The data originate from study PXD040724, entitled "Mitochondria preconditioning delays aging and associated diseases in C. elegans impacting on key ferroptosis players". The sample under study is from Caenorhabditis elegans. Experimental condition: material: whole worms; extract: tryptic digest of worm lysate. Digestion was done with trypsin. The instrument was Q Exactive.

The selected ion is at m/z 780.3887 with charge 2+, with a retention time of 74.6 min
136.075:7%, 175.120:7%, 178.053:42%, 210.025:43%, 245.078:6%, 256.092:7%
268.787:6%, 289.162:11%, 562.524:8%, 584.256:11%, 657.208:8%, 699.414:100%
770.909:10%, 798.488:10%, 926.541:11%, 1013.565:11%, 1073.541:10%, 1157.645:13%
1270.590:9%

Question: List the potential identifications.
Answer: GTDESGSQVPSILNR
ID confidence: 0.99

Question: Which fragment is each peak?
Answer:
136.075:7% ?, 175.120:7% y1, 178.053:42% ?, 210.025:43% ?, 245.078:6% internal DE, 256.092:7% b3-H2O
268.787:6% ?, 289.162:11% y2, 562.524:8% ?, 584.256:11% ?, 657.208:8% ?, 699.414:100% y6
770.909:10% ?, 798.488:10% y7, 926.541:11% y8, 1013.565:11% y9, 1073.541:10% ?, 1157.645:13% y11
1270.590:9% ?

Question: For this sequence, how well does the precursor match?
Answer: Error +2.6 ppm vs. calculated m/z 780.3866.